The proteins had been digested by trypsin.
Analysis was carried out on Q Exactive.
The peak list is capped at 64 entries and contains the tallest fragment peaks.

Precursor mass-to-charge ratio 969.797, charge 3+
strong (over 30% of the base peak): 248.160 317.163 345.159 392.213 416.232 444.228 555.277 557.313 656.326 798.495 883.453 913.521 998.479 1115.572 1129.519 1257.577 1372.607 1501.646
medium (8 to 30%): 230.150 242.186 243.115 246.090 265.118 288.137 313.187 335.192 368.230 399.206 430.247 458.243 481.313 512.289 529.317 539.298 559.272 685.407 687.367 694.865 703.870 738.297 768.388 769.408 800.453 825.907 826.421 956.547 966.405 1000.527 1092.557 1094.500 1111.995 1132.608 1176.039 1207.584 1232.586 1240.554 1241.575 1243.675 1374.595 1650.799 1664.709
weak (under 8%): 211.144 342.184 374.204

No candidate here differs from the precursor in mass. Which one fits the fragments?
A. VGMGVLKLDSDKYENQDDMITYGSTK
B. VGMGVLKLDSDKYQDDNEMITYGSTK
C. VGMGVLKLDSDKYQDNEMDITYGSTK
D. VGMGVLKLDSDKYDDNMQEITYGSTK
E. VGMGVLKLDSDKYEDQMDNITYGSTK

VGMGVLKLDSDKYEDQMDNITYGSTK (E). Matches among the b and y ions: 23 for A, 21 for B, 21 for C, 21 for D and 29 for E.

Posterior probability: 0.99
Fragment ions: 230.150 y2-H2O, 242.186 LK internal, 246.090 GMG internal, 248.160 y2, 265.118 TY internal, 288.137 b3, 317.163 a4, 335.192 y3, 345.159 b4, 374.204 y4-H2O, 392.213 y4, 416.232 a5, 444.228 b5, 529.317 a6, 539.298 b6-H2O, 555.277 y5, 557.313 b6, 656.326 y6, 685.407 b7, 694.865 b13-H2O(2+), 703.870 b13(2+), 768.388 b14(2+), 769.408 y7, 798.495 b8, 825.907 b15(2+), 883.453 y8, 913.521 b9, 998.479 y9, 1111.995 y19(2+), 1115.572 b11, 1129.519 y10, 1176.039 y20(2+), 1232.586 y21(2+), 1240.554 y11-NH3, 1243.675 b12, 1257.577 y11, 1372.607 y12, 1501.646 y13, 1650.799 b15, 1664.709 y14